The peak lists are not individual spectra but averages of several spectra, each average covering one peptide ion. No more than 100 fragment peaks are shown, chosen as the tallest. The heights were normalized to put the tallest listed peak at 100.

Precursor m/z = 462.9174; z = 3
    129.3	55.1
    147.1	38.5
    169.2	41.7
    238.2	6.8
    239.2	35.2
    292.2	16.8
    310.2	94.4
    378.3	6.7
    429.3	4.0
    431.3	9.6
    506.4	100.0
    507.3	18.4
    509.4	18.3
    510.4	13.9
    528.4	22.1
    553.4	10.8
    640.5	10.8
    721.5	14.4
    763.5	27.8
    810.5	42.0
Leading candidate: VRVN[Deamidated]GPDAAPVYK (0.90)
Formula: C62H99N17O19 | Calculated mass: 1385.7303 Da | Intensity explained: 70% | Backbone bonds with an ion: 5 of 12
Fragment annotation: 506.4 (y4) | 310.2 (y2) | 810.5 (b8) | 147.1 (y1) | 239.2 (b2-NH3) | 763.5 (y7) | 507.3 (y4 M+1) | 509.4 (b5-H2O) | 292.2 (y2-H2O) | 721.5 (b7-H2O) | 238.2 (b2-H2O)

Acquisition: Sampled organism(s): Zea mays. Fragmentation: HCD. Fragment tolerance: 0.5 m/z.